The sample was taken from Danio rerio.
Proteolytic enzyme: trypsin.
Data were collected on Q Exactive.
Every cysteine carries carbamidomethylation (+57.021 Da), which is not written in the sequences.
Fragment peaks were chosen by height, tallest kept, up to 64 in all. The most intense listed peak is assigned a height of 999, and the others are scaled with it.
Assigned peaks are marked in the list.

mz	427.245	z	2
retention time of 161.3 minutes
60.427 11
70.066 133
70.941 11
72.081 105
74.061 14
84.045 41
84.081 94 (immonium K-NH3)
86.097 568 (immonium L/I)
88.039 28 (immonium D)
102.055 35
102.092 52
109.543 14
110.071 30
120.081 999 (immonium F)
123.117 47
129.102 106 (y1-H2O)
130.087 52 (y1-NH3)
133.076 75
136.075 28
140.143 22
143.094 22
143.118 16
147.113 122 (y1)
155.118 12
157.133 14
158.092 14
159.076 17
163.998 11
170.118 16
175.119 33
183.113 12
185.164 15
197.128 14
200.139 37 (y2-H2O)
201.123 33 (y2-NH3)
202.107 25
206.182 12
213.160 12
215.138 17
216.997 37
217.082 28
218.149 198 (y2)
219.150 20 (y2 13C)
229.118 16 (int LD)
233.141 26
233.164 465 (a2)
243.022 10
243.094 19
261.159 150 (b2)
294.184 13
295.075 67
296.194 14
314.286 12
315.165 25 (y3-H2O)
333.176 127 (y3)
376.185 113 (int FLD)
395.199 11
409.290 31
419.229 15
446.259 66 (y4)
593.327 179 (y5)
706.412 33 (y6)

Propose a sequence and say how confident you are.
FLFLDAK
Estimated confidence: 0.99

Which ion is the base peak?
m/z 120.081: immonium F, the immonium ion of phenylalanine.

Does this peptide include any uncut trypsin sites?
It has none.

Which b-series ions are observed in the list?
b2.

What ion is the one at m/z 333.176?
Ion: y3. m/z: 333.176. Corresponds to the last 3 residues (DAK), charge 1+.